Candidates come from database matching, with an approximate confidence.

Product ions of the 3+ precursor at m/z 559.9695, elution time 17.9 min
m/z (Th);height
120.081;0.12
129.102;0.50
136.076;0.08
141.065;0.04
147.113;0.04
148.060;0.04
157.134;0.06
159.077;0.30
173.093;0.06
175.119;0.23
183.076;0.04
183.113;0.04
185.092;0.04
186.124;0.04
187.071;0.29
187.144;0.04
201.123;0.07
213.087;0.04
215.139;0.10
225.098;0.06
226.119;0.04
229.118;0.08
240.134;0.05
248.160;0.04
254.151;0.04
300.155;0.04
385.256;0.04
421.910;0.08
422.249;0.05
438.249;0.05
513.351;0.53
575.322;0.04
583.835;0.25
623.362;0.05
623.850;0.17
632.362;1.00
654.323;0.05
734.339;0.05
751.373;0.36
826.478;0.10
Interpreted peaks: 159.077 a2; 175.119 y1; 185.092 int. PS; 187.071 b2; 201.123 int. ID-CO; 213.087 int. DP; 229.118 int. ID; 300.155 b3; 385.256 y3; 438.249 int. PPSR; 513.351 y4; 575.322 y10-NH3^2; 583.835 y10^2; 623.362 y11-H2O^2; 623.850 y11-NH3^2; 632.362 y11^2; 654.323 int. PSRPTD; 826.478 y7
Top hit: DAIDPPSRPTDKPLR (0.99)
PTMs: none
Monoisotopic mass: 1676.8846 Da
Intensity explained: 63%
Bonds covered: 8 of 14
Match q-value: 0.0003
Measured neutral mass: 1676.887 Da

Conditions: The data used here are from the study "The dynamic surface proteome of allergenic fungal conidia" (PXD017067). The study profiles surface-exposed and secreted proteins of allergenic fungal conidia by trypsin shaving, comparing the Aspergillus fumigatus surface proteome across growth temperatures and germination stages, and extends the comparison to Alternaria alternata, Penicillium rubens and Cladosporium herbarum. Live conidia washed in ammonium bicarbonate, shaved with trypsin for 5 min, filtered and dried; secreted proteins purified by C4 SPE and digested. Nano-RSLC C18 reversed-phase, Q Exactive Plus/HF, positive mode, Top10 DDA with HCD. Recorded for this sample: organism: Alternaria alternata; material: resting conidia. The digesting enzyme was trypsin.